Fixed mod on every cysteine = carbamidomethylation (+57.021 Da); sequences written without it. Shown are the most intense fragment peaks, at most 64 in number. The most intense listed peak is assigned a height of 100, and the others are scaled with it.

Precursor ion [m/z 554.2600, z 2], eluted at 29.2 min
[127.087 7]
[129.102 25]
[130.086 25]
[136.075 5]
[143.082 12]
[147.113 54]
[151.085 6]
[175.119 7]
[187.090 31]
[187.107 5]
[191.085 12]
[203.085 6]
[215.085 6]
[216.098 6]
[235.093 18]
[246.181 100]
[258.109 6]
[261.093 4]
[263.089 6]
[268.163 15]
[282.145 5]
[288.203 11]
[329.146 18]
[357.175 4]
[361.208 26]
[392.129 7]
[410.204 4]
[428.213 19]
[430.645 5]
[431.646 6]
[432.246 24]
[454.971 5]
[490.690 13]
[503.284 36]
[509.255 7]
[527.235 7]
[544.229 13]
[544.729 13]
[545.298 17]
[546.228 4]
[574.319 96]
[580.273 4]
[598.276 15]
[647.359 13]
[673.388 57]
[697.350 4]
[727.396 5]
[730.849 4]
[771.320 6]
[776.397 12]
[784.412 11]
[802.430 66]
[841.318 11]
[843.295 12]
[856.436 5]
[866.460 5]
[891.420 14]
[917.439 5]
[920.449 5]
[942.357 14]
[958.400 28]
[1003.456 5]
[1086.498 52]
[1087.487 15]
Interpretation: [Carbamyl]-MMEVAAADVK
Certainty: 0.99
Runners-up: none found
Intensity explained: 52%
Order not fixed by the main ion series: M1-M2
Fragment annotation: 147.113 -> y1; 246.181 -> y2; 361.208 -> y3; 432.246 -> y4; 503.284 -> y5; 574.319 -> y6; 673.388 -> y7; 802.430 -> y8; 129.102 -> y1-H2O; 130.086 -> y1-NH3; 143.082 -> int. AA; 258.109 -> int. AAD; 261.093 -> int. ME; 329.146 -> int. AAAD; 357.175 -> int. AADV

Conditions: The analysed material came from Homo sapiens. Protein cleavage by trypsin. For these spectra the fragmentation method was HCD.